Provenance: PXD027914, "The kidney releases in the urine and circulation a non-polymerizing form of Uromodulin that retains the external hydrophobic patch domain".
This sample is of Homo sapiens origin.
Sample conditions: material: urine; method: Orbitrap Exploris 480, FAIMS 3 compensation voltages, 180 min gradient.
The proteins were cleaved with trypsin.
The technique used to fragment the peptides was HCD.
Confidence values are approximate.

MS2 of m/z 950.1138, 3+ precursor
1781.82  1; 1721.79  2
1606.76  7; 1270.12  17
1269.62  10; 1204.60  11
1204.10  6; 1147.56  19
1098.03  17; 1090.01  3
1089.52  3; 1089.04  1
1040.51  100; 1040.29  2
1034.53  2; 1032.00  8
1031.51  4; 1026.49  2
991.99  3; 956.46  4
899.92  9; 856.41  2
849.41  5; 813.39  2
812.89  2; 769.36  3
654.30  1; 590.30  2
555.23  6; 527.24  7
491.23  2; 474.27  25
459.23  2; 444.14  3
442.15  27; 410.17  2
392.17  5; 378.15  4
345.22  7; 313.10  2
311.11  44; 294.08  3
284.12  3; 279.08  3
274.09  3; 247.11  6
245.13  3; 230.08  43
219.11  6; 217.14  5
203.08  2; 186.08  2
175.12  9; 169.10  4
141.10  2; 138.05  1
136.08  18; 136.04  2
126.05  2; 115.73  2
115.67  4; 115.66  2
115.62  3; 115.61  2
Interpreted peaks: 175.12 -> y1 | 345.22 -> y3 | 474.27 -> y4 | 849.41 -> y7 | 812.89 -> y15++ | 856.41 -> y16++ | 899.92 -> y17++ | 956.46 -> y18++ | 991.99 -> y19++ | 1040.51 -> y20++ | 1098.03 -> y21++ | 1147.56 -> y22++ | 1204.10 -> y23++ | 1269.62 -> y24++ | 311.11 -> b2 | 442.15 -> b3 | 555.23 -> b4 | 654.30 -> b5 | 1606.76 -> y15-H2O | 1781.82 -> y17-NH3 | 1031.51 -> y20-H2O++ | 1032.00 -> y20-NH3++ | 1089.52 -> y21-NH3++ | 247.11 -> b2-CH4SO | 378.15 -> b3-CH4SO | 491.23 -> b4-CH4SO | 590.30 -> b5-CH4SO | 527.24 -> a4 | 141.10 -> int PA-CO | 169.10 -> int PA | 217.14 -> int MI-CO | 245.13 -> int MI | 279.08 -> int M[+15.9949]M | 284.12 -> int DPA | 392.17 -> int M[+15.9949]MI | 459.23 -> int MIVD | 136.08 -> imm Y | 813.39 -> y15++ 13C | 1204.60 -> y23++ 13C | 1270.12 -> y24++ 13C
Possible sequences:
#1 YM[+15.9949]MIVDPAISSSGPAGSYRPYDEGLR, 0.99
Precursor error: -0.4 ppm; Intensity explained: 81%; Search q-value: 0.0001; Organism: Homo sapiens; Precursor neutral mass: 2847.320 Da